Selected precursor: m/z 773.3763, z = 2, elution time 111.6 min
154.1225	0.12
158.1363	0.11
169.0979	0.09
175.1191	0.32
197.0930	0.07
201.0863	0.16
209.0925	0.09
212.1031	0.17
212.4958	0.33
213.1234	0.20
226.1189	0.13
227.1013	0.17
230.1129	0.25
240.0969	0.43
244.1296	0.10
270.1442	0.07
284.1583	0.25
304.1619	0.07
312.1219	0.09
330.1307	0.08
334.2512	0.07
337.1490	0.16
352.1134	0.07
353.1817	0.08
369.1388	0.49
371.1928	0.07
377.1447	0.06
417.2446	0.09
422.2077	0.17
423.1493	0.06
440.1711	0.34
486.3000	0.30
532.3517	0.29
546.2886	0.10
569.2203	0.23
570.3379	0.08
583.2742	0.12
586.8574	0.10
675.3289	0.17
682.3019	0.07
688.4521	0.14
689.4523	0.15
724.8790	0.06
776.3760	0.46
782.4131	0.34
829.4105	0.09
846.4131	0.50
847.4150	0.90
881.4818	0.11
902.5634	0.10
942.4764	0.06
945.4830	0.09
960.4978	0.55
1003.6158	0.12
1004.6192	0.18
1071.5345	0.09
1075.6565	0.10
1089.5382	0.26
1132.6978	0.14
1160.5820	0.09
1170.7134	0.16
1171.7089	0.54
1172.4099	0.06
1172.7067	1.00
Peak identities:
- y7, 847.42
- y8, 960.50
- b3-17, 369.14
- y6, 776.38
- b2-17, 240.10
- b4-17, 440.17
- y1, 175.12
- y9, 1089.54
- b5-17, 569.22
- y5, 675.33
- y4, 546.29
- y9-18, 1071.53
- y10, 1160.58
- y7-18, 829.41
- y3, 417.24
- int(EAE), 330.13
- b6-17, 682.30
- y2, 304.16
- y8-18, 942.48
Interpretation: QQEAELATEELER (confidence 0.99)
Elemental formula: C63H104N18O27
Backbone bonds with an ion: 10 of 12
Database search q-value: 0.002
Protein match: CASP C-terminal domain-containing protein (CHLRE_04g223900v5, A0A2K3DUF8)
Residues: 182-194
Protein's organism: Chlamydomonas reinhardtii
Residues the ladder does not order: Q1-E3

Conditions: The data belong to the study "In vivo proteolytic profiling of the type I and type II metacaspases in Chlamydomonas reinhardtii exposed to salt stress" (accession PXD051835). The sample originates from Chlamydomonas reinhardtii. Recorded for this sample: material: cells; extract: N-terminal peptides enriched by strong cation exchange; mix: wild type (light label) and metacaspase mutant (heavy label). The proteins were cleaved with trypsin. Fragmentation by HCD; spectra measured on Q Exactive HF.